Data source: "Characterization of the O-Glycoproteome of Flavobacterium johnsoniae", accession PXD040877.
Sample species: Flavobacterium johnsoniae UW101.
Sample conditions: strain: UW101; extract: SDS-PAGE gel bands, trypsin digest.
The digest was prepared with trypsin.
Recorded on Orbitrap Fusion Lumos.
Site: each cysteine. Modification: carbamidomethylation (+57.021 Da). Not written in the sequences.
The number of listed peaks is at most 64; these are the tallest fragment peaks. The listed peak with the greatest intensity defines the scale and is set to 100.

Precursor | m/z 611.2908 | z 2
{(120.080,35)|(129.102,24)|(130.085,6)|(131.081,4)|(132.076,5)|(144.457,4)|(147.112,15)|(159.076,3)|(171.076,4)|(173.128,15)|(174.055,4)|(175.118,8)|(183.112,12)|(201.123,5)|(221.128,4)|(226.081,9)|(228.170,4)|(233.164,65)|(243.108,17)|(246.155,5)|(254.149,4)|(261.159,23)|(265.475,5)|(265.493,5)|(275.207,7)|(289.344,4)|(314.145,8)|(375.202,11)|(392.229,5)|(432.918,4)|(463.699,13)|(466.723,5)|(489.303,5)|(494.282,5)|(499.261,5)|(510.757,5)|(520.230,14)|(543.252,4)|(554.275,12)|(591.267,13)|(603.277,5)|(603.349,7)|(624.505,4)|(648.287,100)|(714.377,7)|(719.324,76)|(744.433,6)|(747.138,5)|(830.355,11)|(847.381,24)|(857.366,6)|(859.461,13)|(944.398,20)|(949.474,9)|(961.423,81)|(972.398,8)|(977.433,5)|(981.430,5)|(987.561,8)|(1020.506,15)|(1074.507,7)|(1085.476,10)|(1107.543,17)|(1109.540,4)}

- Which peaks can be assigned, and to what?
  y1 (175.118), y2 (246.155), y4 (520.230), y5 (591.267), y6 (648.287), y7 (719.324), y8 (847.381), y9 (961.423), y10 (1074.507), b2 (261.159), b3 (375.202), y8-NH3 (830.355), y9-NH3 (944.398), a2 (233.164), internal-NQ (243.108), internal-NQA (314.145), imm(F) (120.080)

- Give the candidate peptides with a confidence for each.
  FINQAGACNAR
Confidence in the match: almost certain

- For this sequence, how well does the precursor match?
  Theoretical m/z 611.2933; mass error -4.1 ppm.

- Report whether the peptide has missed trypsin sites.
  None were missed.

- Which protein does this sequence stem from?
  Glycosyl transferase-like protein (Fjoh_0298, A5FN86), residues 300 to 310.

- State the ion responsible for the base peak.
  The peak at m/z 648.287 is assigned to y6, which represents the last 6 residues (GACNAR), charge 1+.